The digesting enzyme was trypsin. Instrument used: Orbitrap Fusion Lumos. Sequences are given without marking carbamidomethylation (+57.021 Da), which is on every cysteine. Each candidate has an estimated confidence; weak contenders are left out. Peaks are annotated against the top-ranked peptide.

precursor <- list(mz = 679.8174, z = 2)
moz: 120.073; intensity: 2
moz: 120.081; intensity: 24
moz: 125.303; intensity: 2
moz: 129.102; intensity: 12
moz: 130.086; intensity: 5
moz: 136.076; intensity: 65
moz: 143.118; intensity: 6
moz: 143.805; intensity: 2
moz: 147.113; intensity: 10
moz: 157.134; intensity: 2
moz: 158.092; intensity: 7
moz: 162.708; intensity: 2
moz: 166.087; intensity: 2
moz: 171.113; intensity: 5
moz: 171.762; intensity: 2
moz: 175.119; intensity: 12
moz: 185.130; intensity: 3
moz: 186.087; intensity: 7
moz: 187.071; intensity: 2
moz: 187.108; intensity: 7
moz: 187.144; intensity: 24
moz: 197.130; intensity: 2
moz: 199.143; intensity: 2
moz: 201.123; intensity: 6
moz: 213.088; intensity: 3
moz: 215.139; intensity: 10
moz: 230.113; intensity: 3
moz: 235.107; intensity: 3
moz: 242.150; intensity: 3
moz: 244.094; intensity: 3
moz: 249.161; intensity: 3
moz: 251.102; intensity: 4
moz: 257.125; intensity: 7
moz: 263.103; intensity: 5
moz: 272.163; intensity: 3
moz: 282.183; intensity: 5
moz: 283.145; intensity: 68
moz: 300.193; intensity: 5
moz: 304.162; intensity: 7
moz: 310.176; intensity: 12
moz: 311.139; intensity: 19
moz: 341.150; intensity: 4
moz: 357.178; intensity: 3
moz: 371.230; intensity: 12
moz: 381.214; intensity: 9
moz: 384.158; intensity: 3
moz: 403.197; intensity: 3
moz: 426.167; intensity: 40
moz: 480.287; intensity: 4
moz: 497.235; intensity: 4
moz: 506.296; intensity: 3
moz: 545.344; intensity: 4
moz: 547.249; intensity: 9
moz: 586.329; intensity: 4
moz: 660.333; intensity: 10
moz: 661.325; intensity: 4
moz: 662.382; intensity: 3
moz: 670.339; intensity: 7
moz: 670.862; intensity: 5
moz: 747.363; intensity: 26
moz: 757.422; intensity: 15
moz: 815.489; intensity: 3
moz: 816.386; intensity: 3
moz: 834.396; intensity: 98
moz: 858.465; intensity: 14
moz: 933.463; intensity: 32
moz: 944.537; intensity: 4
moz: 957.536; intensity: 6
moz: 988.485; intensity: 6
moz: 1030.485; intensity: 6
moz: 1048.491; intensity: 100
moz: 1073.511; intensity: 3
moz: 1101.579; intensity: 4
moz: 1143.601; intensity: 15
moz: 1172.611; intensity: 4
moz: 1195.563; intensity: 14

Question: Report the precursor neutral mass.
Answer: A neutral mass of 1357.620 Da follows from (m/z − 1.00728) × 2.

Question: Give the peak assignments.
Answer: 175.12 is y1 | 304.16 is y2 | 547.25 is y4 | 660.33 is y5 | 747.36 is y6 | 834.40 is y7 | 933.46 is y8 | 1048.49 is y9 | 1195.56 is y10 | 311.14 is b2 | 426.17 is b3 | 158.09 is y1-NH3 | 816.39 is y7-H2O | 1030.49 is y9-H2O | 283.15 is a2 | 187.11 is VS internal | 201.12 is SL internal | 235.11 is FD-CO internal | 244.09 is NE internal | 263.10 is FD internal | 357.18 is LNE internal | 120.08 is imm(F) | 136.08 is imm(Y)

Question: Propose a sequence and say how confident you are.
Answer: YFDVSSLNEER
Reliability: confident, 99%

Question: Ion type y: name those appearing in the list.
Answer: y1, y2, y4, y5, y6, y7, y8, y9 and y10.

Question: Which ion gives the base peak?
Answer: m/z 1048.491 is due to y9, that is, the last 9 residues (DVSSLNEER), charge 1+.